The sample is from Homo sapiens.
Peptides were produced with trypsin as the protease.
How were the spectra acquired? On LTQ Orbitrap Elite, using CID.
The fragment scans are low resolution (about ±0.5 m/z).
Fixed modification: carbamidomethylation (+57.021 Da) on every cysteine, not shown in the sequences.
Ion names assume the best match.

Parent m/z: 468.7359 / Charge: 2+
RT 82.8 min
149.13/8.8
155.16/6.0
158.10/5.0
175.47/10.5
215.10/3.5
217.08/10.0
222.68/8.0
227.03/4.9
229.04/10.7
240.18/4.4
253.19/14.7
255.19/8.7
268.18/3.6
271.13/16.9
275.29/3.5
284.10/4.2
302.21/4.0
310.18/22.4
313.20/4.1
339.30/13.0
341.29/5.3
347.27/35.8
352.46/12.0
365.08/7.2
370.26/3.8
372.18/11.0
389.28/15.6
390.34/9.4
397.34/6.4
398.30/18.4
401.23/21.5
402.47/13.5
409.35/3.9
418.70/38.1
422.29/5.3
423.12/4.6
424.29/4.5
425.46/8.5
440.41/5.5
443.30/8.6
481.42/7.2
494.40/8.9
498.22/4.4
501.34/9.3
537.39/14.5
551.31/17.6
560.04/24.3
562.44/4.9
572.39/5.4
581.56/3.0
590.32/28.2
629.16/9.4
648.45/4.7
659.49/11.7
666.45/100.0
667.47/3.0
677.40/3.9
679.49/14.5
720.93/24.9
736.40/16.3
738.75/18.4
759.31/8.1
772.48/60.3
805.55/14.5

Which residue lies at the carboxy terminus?
Residue: lysine (K).

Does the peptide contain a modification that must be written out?
Yes, specifically formylation on the N-terminus.

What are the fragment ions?
253.19 b(2)-H2O
271.13 b(2)
347.27 y(3)
398.30 y(7)²⁺
443.30 b(4)
494.40 y(4)
551.31 y(5)
572.39 b(5)-H2O
590.32 b(5)
648.45 y(6)-H2O
666.45 y(6)
667.47 y(6) M+1
677.40 b(6)
772.48 b(7)-H2O

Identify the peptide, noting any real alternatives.
[+27.9949]-IEDGFSLK, 85%; or other, 15%